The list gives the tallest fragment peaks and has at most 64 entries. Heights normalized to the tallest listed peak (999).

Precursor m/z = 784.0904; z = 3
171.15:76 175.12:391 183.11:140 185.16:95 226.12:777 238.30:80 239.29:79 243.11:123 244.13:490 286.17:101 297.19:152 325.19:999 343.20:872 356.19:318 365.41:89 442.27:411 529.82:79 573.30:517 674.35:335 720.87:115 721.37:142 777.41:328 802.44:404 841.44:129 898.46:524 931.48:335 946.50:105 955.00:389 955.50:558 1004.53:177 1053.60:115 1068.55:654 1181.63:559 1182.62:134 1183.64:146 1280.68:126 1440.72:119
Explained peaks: 175.12 -> y1, 573.30 -> y5, 674.35 -> y6, 802.44 -> y7, 931.48 -> y8, 1068.55 -> y9, 1181.63 -> y10, 1280.68 -> y11, 1440.72 -> y12, 720.87 -> y12(2+), 777.41 -> y13(2+), 841.44 -> y14(2+), 898.46 -> y15(2+), 955.00 -> y16(2+), 1004.53 -> y17(2+), 244.13 -> b2, 343.20 -> b3, 442.27 -> b4, 226.12 -> b2-H2O, 325.19 -> b3-H2O, 243.11 -> internal-NQ, 286.17 -> internal-SVV, 356.19 -> internal-LNQ, 721.37 -> y12(2+) isotope, 955.50 -> y16(2+) isotope
Call: [Carbamyl]-LSVVLNQLC[Carbamidomethyl]VLHEKTPVSDR [confident, 99%]
Mods: carbamylation on the N-terminus and carbamidomethylation on C9 | Formula: C101H172N30O32S | Precursor error: +0.8 ppm | Explained intensity: 88% | Backbone bonds with an ion: 15 of 19 | From protein: Albumin (ALB, P02768) | Location: 477-496 | Neutral mass: 2349.249 Da

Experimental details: In terms of species, the sample is from Homo sapiens. Sample conditions: material: lung tissue; clinical group: adjacent non-tumor lung; method: label-free LC-MS/MS, Q Exactive, basic reversed-phase fractionation; fraction: bRPLC fraction 11. Fragmentation was done with HCD.